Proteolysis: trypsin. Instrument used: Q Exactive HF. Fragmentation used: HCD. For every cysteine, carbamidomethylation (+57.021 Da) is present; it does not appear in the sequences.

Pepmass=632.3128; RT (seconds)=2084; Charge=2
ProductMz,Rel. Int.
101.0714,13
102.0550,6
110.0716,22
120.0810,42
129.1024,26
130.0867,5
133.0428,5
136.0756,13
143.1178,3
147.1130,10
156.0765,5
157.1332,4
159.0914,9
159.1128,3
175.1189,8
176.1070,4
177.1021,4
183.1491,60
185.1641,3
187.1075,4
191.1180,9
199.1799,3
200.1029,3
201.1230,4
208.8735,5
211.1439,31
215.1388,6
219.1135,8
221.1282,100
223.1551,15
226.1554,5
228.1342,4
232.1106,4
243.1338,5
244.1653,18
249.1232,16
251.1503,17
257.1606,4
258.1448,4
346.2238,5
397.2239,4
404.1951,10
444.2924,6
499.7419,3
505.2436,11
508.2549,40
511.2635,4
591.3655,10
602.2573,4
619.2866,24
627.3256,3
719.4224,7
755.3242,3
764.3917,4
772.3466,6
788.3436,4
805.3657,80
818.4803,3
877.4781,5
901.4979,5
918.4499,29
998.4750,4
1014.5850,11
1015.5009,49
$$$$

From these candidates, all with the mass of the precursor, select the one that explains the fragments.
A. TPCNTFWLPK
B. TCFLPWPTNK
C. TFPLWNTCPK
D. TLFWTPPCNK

Answer: C
How many b and y ions does each candidate match? 2 for A, 3 for B, 10 for C and 2 for D.

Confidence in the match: secure, 99%
Assigned peaks:
| m/z | ion |
|---|---|
| 147.1130 | y1 |
| 244.1653 | y2 |
| 404.1951 | y3 |
| 505.2436 | y4 |
| 619.2866 | y5 |
| 805.3657 | y6 |
| 918.4499 | y7 |
| 1015.5009 | y8 |
| 508.2549 | y8++ |
| 249.1232 | b2 |
| 129.1024 | y1-H2O |
| 130.0867 | y1-NH3 |
| 226.1554 | y2-H2O |
| 602.2573 | y5-NH3 |
| 788.3436 | y6-NH3 |
| 998.4750 | y8-NH3 |
| 499.7419 | y8-NH3++ |
| 627.3256 | b5-H2O |
| 221.1282 | a2 |
| 183.1491 | int PL-CO |
| 211.1439 | int PL |
| 397.2239 | int PLW |
| 511.2635 | int PLWN |
| 772.3466 | int PLWNTC |
| 120.0810 | immonium F |
| 133.0428 | immonium C(cam) |
| 159.0914 | immonium W |
Further peaks fit a co-eluting peptide: HLLGVEDLLQK (2+), giving b2 251.1503, b7 764.3917, b8 877.4781, y8 901.4979, y9 1014.5850